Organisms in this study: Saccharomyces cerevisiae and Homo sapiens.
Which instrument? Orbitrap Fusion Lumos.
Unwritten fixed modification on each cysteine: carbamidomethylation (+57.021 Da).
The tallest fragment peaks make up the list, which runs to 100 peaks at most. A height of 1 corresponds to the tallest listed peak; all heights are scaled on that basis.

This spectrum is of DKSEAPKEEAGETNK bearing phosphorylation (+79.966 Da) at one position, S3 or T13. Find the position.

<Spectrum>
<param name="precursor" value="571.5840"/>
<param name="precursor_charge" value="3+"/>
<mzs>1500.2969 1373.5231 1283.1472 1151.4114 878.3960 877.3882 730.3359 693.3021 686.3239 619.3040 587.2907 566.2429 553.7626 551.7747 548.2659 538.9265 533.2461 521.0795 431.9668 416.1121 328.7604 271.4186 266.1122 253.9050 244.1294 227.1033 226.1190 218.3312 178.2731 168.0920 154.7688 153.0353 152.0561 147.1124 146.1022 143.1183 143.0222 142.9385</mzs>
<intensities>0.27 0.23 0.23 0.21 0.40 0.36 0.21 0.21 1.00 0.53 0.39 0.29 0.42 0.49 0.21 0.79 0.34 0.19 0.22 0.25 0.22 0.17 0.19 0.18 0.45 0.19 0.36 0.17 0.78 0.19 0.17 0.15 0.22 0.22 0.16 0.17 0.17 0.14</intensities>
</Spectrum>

ion(s): y10^2 at 551.7747, y11^2 at 587.2907 and y6 at 619.3040 | fits: S3 | does not fit: T13. The site of modification is S3; the peptide is DKS(ph)EAPKEEAGETNK.

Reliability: 0.99
Ions assigned: y13-98^2 686.3239; precursor-98^3 538.9265; y6 619.3040; y10^2 551.7747; b2 244.1294; y8 isotope 878.3960; y11^2 587.2907; y8 877.3882; b2-18 226.1190; y14^3 533.2461; y1 147.1124; y5 548.2659; y7-18 730.3359; b2-17 227.1033